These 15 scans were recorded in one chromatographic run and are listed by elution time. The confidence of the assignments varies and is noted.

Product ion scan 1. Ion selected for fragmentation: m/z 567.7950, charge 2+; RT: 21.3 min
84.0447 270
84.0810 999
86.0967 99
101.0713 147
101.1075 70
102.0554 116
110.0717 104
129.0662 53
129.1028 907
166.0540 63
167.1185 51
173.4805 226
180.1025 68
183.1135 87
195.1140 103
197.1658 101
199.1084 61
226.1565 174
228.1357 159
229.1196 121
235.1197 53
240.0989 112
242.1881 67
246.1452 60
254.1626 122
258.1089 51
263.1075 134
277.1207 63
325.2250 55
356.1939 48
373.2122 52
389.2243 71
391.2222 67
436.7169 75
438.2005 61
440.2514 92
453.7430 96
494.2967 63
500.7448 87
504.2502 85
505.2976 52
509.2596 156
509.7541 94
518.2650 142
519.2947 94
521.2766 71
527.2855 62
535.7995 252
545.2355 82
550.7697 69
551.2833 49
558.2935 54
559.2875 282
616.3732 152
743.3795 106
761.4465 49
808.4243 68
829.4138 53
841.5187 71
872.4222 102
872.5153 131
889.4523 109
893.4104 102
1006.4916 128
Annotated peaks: {"y2 +QV": 246.1452, "y7": 893.4104, "y8 +L": 1006.4916, "b2 +KL": 242.1881, "b3 +M(ox)": 389.2243, "b4 +D": 504.2502, "b7 +KEQ": 889.4523, "b8^2+ +Q": 509.2596, "y2-18": 228.1357, "y2-17": 229.1196, "y3-18": 356.1939, "y7-64": 829.4138, "y7-18^2+": 438.2005, "b3-64": 325.2250, "b4-64": 440.2514, "b6-18": 743.3795, "b7-17": 872.4222, "b7-17^2+": 436.7169, "b8-17^2+": 500.7448, "a1": 101.1075, "prec-64^2+": 535.7995, "prec-17^2+": 559.2875, "immonium E-18": 84.0447, "immonium K-17": 84.0810, "immonium L/I": 86.0967, "immonium Q": 101.0713, "immonium E": 102.0554}
Sequences that fit:
#1 KLM(ox)DKEQQV [very high, 99%]
Calculated mass: 1133.5751 Da
Likely co-fragmented peptide: RPHPKPKQF (2+, m/z 567.83): b2 254.1626, b3 391.2222, y4 519.2947, b5 616.3732, b7 841.5187

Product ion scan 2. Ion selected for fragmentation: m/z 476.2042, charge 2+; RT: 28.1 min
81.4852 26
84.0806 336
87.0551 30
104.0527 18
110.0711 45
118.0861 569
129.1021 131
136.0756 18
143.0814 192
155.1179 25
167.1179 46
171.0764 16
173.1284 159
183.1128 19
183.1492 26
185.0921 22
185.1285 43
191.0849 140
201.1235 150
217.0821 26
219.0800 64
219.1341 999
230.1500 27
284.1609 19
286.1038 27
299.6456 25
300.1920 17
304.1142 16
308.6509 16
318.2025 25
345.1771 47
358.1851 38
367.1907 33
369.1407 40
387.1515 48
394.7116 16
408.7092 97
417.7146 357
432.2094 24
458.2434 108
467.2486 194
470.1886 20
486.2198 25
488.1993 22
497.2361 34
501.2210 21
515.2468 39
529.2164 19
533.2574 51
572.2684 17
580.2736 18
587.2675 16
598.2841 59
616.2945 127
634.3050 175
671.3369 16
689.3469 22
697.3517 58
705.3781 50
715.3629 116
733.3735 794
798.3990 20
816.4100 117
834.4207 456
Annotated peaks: {"y1 +V": 118.0861, "b2 +SM": 219.0800, "a2": 191.0849, "immonium N": 87.0551, "immonium M": 104.0527, "immonium H": 110.0711, "immonium Y": 136.0756}
Sequences that fit:
#1 SMGGYNHSV [moderate, 65%]
Likely co-fragmented peptide: KTDSTTVTV (2+, m/z 476.25): y2 219.1341, b2 230.1500, y3 318.2025, b3 345.1771, b4 432.2094, b5 533.2574, b6 634.3050, b7 733.3735, b8 834.4207

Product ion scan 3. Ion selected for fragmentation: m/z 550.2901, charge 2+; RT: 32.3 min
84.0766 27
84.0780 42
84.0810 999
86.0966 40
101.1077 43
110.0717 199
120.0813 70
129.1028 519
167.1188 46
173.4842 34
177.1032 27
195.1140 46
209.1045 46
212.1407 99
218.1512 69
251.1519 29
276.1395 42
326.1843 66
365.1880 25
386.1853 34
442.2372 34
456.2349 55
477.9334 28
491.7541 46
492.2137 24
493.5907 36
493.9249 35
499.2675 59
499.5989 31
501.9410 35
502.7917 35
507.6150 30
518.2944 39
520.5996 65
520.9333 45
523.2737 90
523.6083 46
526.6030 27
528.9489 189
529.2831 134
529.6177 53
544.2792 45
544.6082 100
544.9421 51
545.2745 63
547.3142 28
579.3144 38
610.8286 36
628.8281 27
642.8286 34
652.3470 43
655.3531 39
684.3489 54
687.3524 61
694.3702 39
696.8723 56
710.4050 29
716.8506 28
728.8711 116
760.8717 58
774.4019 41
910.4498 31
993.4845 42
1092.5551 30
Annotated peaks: {"y3 +HAV": 326.1843, "b2 +KM(ox)": 276.1395, "b6": 774.4019, "b7^2+ +H": 456.2349, "b8^2+ +A": 491.7541, "b2-64": 212.1407, "b6-64": 710.4050, "a1": 101.1077, "prec-64^2+": 518.2944, "immonium K-17": 84.0810, "immonium L/I": 86.0966, "immonium H": 110.0717, "immonium F": 120.0813}
Sequences that fit:
#1 KM(ox)TFHIHAV [high, 90%]
Calculated mass: 1098.5644 Da

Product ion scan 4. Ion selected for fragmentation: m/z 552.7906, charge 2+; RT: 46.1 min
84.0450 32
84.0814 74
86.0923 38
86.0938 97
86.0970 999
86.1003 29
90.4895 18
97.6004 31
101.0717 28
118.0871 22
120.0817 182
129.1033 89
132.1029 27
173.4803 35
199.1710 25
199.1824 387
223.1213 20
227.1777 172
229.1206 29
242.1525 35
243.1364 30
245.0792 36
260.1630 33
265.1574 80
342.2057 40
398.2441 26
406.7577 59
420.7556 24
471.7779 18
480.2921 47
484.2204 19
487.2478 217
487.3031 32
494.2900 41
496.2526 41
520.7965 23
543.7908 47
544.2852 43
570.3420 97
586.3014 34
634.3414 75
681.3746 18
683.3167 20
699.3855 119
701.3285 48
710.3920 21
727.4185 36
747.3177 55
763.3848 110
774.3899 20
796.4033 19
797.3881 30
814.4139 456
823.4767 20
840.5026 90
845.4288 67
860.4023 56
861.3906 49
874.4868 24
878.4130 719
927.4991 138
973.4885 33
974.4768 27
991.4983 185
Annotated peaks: {"y1 +L": 132.1029, "y2 +Q": 260.1630, "y4 +RA": 487.3031, "y5 +M(ox)": 634.3414, "y6 +E": 763.3848, "y7 +D": 878.4130, "y8 +L": 991.4983, "y8^2+": 496.2526, "b2 +IL": 227.1777, "b3 +D": 342.2057, "b6 +EM(ox)R": 774.3899, "b7 +A": 845.4288, "b8 +Q": 973.4885, "b8^2+": 487.2478, "y2-18": 242.1525, "y2-17": 243.1364, "y5-64": 570.3420, "y6-64": 699.3855, "y7-64": 814.4139, "y7-18": 860.4023, "y7-17": 861.3906, "y8-64": 927.4991, "y8-17": 974.4768, "b6-64": 710.3920, "a2": 199.1824, "prec-64^2+": 520.7965, "prec-18^2+": 543.7908, "prec-17^2+": 544.2852, "int LD": 229.1206, "int DE": 245.0792, "immonium E-18": 84.0450, "immonium L/I": 86.0970, "immonium Q": 101.0717}
Sequences that fit:
#1 ILDEM(ox)RAQL [very high, 99%]
Calculated mass: 1103.5645 Da

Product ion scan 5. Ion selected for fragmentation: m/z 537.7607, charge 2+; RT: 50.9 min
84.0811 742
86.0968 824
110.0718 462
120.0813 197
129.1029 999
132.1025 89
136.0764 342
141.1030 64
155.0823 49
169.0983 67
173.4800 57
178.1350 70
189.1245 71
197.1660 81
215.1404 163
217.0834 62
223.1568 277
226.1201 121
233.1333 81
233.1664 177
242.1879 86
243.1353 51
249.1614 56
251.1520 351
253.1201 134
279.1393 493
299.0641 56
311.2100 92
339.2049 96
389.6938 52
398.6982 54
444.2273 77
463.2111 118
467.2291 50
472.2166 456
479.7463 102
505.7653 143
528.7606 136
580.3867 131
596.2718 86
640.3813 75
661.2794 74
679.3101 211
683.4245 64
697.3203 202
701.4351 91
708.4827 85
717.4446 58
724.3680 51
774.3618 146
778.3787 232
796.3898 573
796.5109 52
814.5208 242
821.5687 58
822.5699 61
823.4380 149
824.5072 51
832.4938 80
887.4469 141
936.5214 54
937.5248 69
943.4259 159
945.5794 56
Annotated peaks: {"y1 +L": 132.1025, "y2 +M(ox)": 279.1393, "b2 +HL": 251.1520, "b4 +SE": 467.2291, "b5 +E": 596.2718, "b6 +T": 697.3203, "b7 +V": 796.3898, "b7^2+": 398.6982, "b8 +M(ox)": 943.4259, "b8^2+": 472.2166, "y2-64": 215.1404, "b6-18": 679.3101, "b7-18": 778.3787, "b7-18^2+": 389.6938, "b8-18^2+": 463.2111, "a2": 223.1568, "prec-64^2+": 505.7653, "prec-18^2+": 528.7606, "int SE": 217.0834, "immonium L/I": 86.0968, "immonium H": 110.0718}
Sequences that fit:
#1 HLSEETVM(ox)L [very high, 99%]
Calculated mass: 1073.5063 Da
Likely co-fragmented peptide: KLGPALKIYA (2+, m/z 537.34): b2 242.1879, y2 253.1201, b6 580.3867, b7 708.4827, b8 821.5687, y8 832.4938, y9 945.5794

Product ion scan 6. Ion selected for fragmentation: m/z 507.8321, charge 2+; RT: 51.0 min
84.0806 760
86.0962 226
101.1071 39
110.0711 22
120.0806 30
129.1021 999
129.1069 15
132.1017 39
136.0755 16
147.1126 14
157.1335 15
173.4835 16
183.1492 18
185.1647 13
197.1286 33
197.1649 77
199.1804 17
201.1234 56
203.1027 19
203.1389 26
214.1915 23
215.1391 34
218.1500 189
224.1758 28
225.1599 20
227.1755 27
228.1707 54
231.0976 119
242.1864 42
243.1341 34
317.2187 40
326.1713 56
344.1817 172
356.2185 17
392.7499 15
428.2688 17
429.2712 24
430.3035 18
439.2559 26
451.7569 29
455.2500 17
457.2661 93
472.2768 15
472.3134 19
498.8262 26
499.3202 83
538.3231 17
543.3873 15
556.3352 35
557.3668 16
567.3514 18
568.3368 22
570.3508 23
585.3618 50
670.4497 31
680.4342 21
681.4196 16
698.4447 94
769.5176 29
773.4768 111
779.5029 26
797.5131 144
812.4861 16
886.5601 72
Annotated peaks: {"y2 +KA": 218.1500, "y3 +V": 317.2187, "y4 +L": 430.3035, "y5 +L": 543.3873, "y7 +TE": 773.4768, "y8 +L": 886.5601, "b2 +KL": 242.1864, "b4 +TE": 472.2768, "b5 +L": 585.3618, "b6 +L": 698.4447, "b7 +V": 797.5131, "y2-17": 201.1234, "b2-18": 224.1758, "b2-17": 225.1599, "b4-17": 455.2500, "b5-18": 567.3514, "b5-17": 568.3368, "b6-18": 680.4342, "b6-17": 681.4196, "b7-18": 779.5029, "a1": 101.1071, "a2": 214.1915, "a5": 557.3668, "a6": 670.4497, "a7": 769.5176, "prec-18^2+": 498.8262, "prec-17^2+": 499.3202, "int LTE-18": 326.1713, "int LTE": 344.1817, "int ELL": 356.2185, "int LTEL": 457.2661, "immonium K-17": 84.0806, "immonium L/I": 86.0962}
Sequences that fit:
#1 KLTELLVKA [very high, 99%]
Calculated mass: 1013.6485 Da

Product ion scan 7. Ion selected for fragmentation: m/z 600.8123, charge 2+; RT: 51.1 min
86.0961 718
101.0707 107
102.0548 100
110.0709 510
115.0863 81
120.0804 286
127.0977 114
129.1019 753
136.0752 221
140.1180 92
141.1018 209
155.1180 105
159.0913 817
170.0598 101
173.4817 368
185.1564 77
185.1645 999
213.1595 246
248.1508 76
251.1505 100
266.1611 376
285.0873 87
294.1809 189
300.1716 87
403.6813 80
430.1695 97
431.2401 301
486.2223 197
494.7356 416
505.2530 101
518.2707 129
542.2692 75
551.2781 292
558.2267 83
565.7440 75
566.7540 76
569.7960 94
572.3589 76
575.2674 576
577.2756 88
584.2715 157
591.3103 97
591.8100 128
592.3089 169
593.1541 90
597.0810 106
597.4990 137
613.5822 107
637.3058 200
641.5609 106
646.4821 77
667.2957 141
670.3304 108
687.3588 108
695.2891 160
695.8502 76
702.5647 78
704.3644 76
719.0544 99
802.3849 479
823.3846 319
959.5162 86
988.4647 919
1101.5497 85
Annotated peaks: {"y2 +KF": 294.1809, "y3 +H": 431.2401, "y5 +QQ": 687.3588, "y6 +D": 802.3849, "y7 +W": 988.4647, "y7^2+": 494.7356, "y8 +L": 1101.5497, "y8^2+": 551.2781, "b2 +VL": 213.1595, "b8^2+": 518.2707, "y4-17": 542.2692, "y5-17": 670.3304, "y7-17^2+": 486.2223, "a2": 185.1645, "prec-18^2+": 591.8100, "int HK": 266.1611, "int LW": 300.1716, "int WDQ": 430.1695, "int WDQQ": 558.2267, "immonium L/I": 86.0961, "immonium Q": 101.0707, "immonium H": 110.0709, "immonium F": 120.0804, "immonium W": 159.0913, "prec-18^2+ isotope": 592.3089}
Sequences that fit:
#1 VLWDQQHKF [very high, 99%]
Calculated mass: 1199.6087 Da

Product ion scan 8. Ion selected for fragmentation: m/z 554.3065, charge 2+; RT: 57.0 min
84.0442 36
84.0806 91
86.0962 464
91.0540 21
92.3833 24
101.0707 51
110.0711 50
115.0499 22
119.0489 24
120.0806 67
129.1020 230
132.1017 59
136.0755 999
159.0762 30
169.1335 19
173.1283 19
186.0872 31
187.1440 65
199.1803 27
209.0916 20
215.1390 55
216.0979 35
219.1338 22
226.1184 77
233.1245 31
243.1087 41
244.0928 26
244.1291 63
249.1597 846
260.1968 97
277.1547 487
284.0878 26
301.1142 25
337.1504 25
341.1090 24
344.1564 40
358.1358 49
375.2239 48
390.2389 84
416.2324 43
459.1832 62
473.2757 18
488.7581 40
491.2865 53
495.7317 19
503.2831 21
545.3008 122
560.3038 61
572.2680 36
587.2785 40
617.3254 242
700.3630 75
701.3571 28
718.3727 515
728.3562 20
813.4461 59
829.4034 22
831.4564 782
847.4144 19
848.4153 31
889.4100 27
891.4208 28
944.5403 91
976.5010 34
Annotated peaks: {"y1 +L": 132.1017, "y2 +K": 260.1968, "y3 +D": 375.2239, "y4 +Q": 503.2831, "y5 +G": 560.3038, "y6 +G": 617.3254, "y7 +T": 718.3727, "y8 +L": 831.4564, "y8^2+": 416.2324, "y9 +L": 944.5403, "b2 +YL": 277.1547, "b3 +L": 390.2389, "b4 +T": 491.2865, "b8": 848.4153, "b9 +K": 976.5010, "b9^2+": 488.7581, "y7-18": 700.3630, "y8-18": 813.4461, "b4-18": 473.2757, "a2": 249.1597, "prec-18^2+": 545.3008, "int GG": 115.0499, "int TG": 159.0762, "int GQ": 186.0872, "int LT-28": 187.1440, "int LT": 215.1390, "int TGG": 216.0979, "int GGQ": 243.1087, "int QD": 244.0928, "int DK": 244.1291, "int GQD": 301.1142, "int TGGQ": 344.1564, "int GGQD": 358.1358, "immonium Q-17": 84.0442, "immonium K-17": 84.0806, "immonium L/I": 86.0962, "immonium Q": 101.0707, "immonium Y": 136.0755}
Sequences that fit:
#1 YLLTGGQDKL [very high, 99%]
Calculated mass: 1106.5972 Da

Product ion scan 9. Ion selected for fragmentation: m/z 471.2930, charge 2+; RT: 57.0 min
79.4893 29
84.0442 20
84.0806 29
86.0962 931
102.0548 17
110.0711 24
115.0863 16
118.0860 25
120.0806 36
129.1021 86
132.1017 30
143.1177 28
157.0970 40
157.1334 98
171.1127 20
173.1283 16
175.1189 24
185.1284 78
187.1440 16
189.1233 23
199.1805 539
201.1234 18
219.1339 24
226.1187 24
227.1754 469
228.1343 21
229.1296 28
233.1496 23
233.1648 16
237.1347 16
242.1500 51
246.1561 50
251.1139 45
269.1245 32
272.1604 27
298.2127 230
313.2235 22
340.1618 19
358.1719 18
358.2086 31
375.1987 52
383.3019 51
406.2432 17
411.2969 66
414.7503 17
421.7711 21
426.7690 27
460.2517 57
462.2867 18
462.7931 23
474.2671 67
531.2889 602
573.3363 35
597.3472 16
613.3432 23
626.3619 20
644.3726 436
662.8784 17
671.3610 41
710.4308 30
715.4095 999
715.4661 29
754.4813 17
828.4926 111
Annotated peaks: {"y2 +RA": 246.1561, "y3 +E": 375.1987, "y4 +V": 474.2671, "y5 +G": 531.2889, "y6 +L": 644.3726, "y7 +A": 715.4095, "y7^2+": 358.2086, "y8 +L": 828.4926, "y8^2+": 414.7503, "b2 +LL": 227.1754, "b3 +A": 298.2127, "b4 +L": 411.2969, "b8^2+": 426.7690, "y2-17": 229.1296, "y3-17": 358.1719, "y6-18": 626.3619, "a2": 199.1805, "a4": 383.3019, "prec-18^2+": 462.2867, "int GV-28": 129.1021, "int LG-28": 143.1177, "int GV": 157.0970, "int LA-28": 157.1334, "int LG": 171.1127, "int LA": 185.1284, "int ALG": 242.1500, "immonium E-18": 84.0442, "immonium L/I": 86.0962, "immonium E": 102.0548}
Sequences that fit:
#1 LLALGVERA [very high, 99%]
Calculated mass: 940.5706 Da

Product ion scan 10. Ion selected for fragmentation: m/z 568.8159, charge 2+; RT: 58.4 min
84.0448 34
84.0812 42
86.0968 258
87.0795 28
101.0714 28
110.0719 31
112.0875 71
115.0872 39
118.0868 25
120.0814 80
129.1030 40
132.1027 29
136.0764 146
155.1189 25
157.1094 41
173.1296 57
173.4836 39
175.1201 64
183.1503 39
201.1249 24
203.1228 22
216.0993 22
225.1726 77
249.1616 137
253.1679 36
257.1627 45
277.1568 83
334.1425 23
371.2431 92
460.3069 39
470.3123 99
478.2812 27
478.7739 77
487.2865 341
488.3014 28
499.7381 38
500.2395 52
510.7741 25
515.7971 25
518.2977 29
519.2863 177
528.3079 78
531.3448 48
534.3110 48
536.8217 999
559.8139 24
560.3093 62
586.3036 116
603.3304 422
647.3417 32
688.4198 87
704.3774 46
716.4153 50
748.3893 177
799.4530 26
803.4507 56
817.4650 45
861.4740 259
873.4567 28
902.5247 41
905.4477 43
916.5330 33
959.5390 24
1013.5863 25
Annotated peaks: {"y1 +V": 118.0868, "y4 +IM(ox)R": 534.3110, "b4": 488.3014, "b5 +D": 603.3304, "b6 +I": 716.4153, "y2-17": 257.1627, "y4-64": 470.3123, "y7-64": 803.4507, "y8-64": 916.5330, "b2-17": 253.1679, "b5-17": 586.3036, "b7-64": 799.4530, "a4": 460.3069, "a6": 688.4198, "prec-64^2+": 536.8217, "prec-18^2+": 559.8139, "prec-17^2+": 560.3093, "int AFD": 334.1425, "immonium L/I": 86.0968, "immonium R-17": 112.0875, "immonium F": 120.0814}
Sequences that fit:
#1 RLAFDIM(ox)RV [very high, 99%]
Calculated mass: 1135.6172 Da

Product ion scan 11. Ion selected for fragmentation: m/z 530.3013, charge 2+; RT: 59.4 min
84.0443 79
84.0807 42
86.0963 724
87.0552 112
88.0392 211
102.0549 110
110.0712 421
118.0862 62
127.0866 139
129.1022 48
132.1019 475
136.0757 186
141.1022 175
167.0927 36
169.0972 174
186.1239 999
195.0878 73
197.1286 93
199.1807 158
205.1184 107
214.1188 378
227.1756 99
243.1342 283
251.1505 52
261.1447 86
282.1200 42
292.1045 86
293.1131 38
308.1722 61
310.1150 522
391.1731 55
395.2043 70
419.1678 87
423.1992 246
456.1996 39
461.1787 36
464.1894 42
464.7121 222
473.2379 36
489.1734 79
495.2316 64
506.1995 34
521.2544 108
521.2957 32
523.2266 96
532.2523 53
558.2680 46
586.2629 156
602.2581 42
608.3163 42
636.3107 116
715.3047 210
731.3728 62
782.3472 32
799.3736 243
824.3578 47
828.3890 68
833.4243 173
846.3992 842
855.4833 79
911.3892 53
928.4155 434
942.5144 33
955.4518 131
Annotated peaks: {"y1 +V": 118.0862, "y2 +S": 205.1184, "y7": 833.4243, "b2 +LL": 227.1756, "b7": 855.4833, "b8 +S": 942.5144, "a2": 199.1807, "prec-18^2+": 521.2957, "immonium E-18": 84.0443, "immonium K-17": 84.0807, "immonium L/I": 86.0963, "immonium E": 102.0549}
Sequences that fit:
#1 LLEKELESV [moderate, 80%]
Likely co-fragmented peptide: NVDGHLYEL (2+, m/z 530.26): y1 132.1019, b2 214.1188, y2 261.1447, b5 523.2266, b6 636.3107, y6 731.3728, b7 799.3736, y7 846.3992, b8 928.4155

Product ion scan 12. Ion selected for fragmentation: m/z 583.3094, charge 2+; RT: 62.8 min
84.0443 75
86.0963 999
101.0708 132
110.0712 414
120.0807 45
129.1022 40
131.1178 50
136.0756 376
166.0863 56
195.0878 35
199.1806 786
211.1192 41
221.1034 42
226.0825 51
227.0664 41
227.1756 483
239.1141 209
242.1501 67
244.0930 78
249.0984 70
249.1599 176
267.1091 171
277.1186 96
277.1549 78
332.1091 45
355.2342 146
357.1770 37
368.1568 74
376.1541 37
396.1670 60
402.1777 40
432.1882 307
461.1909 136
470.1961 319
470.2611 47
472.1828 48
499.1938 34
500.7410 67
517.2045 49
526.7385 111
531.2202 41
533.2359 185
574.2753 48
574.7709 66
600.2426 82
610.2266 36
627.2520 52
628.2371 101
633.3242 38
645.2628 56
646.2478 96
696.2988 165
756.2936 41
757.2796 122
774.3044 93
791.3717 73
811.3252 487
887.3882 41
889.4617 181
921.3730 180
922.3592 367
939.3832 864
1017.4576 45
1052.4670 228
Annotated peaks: {"y8": 889.4617, "b2 +YL": 277.1549, "a2": 249.1599, "immonium E-18": 84.0443, "immonium L/I": 86.0963, "immonium Y": 136.0756}
Sequences that fit:
#1 YLSEDIANKL [low, 60%]
Likely co-fragmented peptide: ILQDYTHEF (2+, m/z 583.28): y1 166.0863, b2 227.1756, b3 355.2342, y3 432.1882, b4 470.2611, y4 533.2359, b5 633.3242, y5 696.2988, y6 811.3252, y7 939.3832, y8 1052.4670

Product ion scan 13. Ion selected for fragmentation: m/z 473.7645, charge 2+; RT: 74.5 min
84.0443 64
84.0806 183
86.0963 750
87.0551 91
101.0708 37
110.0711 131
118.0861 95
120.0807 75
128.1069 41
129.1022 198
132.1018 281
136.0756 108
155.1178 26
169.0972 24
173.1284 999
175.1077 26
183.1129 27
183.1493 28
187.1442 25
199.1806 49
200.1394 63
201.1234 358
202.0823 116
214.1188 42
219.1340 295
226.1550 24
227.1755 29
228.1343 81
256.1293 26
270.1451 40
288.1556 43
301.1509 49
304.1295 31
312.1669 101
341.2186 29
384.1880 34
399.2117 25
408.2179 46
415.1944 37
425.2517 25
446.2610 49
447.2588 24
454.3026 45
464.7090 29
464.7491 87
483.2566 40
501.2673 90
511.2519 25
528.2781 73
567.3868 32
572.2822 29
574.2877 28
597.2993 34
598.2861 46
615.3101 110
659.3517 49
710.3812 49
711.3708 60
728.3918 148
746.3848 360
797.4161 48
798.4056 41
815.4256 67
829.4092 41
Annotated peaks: {"y1 +I": 132.1018, "y2 +S": 219.1340, "y4 +NI": 446.2610, "b2 +SI": 201.1234, "b3 +S": 288.1556, "b5 +NV": 501.2673, "b6 +N": 615.3101, "b7 +I": 728.3918, "b8 +S": 815.4256, "b2-18": 183.1129, "b3-18": 270.1451, "b4-18": 384.1880, "b5-18": 483.2566, "b6-18": 597.2993, "b6-17": 598.2861, "b7-18": 710.3812, "b7-17": 711.3708, "b8-18": 797.4161, "b8-17": 798.4056, "a2": 173.1284, "int NI-28": 200.1394, "int SN": 202.0823, "int NV": 214.1188, "int NI": 228.1343, "int SNV": 301.1509, "int SNVN": 415.1944, "immonium L/I": 86.0963, "immonium N": 87.0551}
Sequences that fit:
#1 SISNVNISI [very high, 99%]
Calculated mass: 945.5131 Da
Likely co-fragmented peptide: SLSSFLHGV (2+, m/z 473.75): y1 118.0861, y2 175.1077, y3 312.1669, y4 425.2517, y6 659.3517, y7 746.3848

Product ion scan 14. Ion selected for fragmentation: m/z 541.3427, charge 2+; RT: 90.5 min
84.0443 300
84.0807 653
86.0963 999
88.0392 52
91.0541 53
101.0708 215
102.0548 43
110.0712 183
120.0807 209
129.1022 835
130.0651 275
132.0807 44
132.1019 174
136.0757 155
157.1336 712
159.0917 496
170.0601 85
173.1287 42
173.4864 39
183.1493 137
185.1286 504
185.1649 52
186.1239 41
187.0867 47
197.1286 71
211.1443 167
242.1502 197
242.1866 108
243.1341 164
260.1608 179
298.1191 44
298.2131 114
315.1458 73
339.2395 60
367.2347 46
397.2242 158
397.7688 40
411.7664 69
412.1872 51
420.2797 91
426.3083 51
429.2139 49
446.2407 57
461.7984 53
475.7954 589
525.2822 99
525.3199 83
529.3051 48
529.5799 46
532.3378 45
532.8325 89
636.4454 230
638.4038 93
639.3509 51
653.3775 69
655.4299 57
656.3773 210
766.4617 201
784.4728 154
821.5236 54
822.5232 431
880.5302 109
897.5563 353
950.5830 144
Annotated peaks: {"y1 +L": 132.1019, "y2 +Q": 260.1608, "y3 +W": 446.2407, "y5 +PL": 656.3773, "y6 +K": 784.4728, "y7 +L": 897.5563, "b2 +AL": 185.1286, "b3 +L": 298.2131, "b4 +K": 426.3083, "b6 +PL": 636.4454, "b7 +W": 822.5232, "b7^2+": 411.7664, "b8 +Q": 950.5830, "b8^2+": 475.7954, "y2-18": 242.1502, "y2-17": 243.1341, "y3-17": 429.2139, "y5-17": 639.3509, "y7-17": 880.5302, "a2": 157.1336, "prec-18^2+": 532.3378, "prec-17^2+": 532.8325, "int PL-28": 183.1493, "int PL": 211.1443, "int LK": 242.1866, "int WQ": 315.1458, "int LKP": 339.2395, "int PLW": 397.2242, "int PLWQ": 525.2822, "int KPLW": 525.3199, "immonium Q-17": 84.0443, "immonium K-17": 84.0807, "immonium L/I": 86.0963, "immonium Q": 101.0708, "immonium W": 159.0917}
Sequences that fit:
#1 ALLKPLWQL [very high, 99%]
Calculated mass: 1080.6696 Da

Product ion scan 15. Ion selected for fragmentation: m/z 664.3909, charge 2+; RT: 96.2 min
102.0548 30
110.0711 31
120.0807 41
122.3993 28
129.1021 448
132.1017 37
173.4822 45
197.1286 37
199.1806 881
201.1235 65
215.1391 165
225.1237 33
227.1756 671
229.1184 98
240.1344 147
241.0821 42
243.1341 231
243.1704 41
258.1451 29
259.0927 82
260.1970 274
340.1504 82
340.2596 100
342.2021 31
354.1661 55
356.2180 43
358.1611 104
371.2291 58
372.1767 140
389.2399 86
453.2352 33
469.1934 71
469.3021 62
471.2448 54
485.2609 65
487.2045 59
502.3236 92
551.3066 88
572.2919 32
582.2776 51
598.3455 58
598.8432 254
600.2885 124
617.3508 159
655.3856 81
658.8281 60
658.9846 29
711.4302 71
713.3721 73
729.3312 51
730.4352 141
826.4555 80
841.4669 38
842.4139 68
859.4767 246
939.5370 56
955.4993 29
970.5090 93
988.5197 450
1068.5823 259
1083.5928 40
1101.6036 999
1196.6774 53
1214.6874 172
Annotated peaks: {"y1 +L": 132.1017, "y2 +K": 260.1970, "y3 +E": 389.2399, "y4 +L": 502.3236, "y5 +D": 617.3508, "y6 +L": 730.4352, "y7 +E": 859.4767, "y8 +E": 988.5197, "y9 +L": 1101.6036, "y9^2+": 551.3066, "y10 +L": 1214.6874, "b2 +IL": 227.1756, "b3 +L": 340.2596, "b4 +E": 469.3021, "b5 +E": 598.3455, "b6 +L": 711.4302, "b7 +D": 826.4555, "b8 +L": 939.5370, "b9 +E": 1068.5823, "b10 +K": 1196.6774, "b10^2+": 598.8432, "y2-17": 243.1704, "y3-18": 371.2291, "y7-18": 841.4669, "y8-18": 970.5090, "y9-18": 1083.5928, "a2": 199.1806, "prec-18^2+": 655.3856, "int LD-28": 201.1235, "int LE-28": 215.1391, "int LE-18": 225.1237, "int LD": 229.1184, "int EK-18": 240.1344, "int EE-18": 241.0821, "int LE": 243.1341, "int EK": 258.1451, "int EE": 259.0927, "int ELD-18": 340.1504, "int LDL": 342.2021, "int LEE-18": 354.1661, "int LLE": 356.2180, "int ELD": 358.1611, "int LEE": 372.1767, "int ELDL": 471.2448, "int LLEE": 485.2609, "int EELD": 487.2045, "immonium E": 102.0548}
Sequences that fit:
#1 ILLEELDLEKL [very high, 99%]
Calculated mass: 1326.7646 Da

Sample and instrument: The sample under study is from Homo sapiens. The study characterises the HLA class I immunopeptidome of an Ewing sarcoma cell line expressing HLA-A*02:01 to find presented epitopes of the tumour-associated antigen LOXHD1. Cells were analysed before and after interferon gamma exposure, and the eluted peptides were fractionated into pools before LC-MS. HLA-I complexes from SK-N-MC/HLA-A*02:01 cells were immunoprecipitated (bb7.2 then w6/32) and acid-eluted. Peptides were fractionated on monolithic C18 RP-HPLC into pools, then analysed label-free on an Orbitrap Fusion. Protease digestion: not performed. Mass spectrometer: Orbitrap Fusion. Fragmentation method: HCD.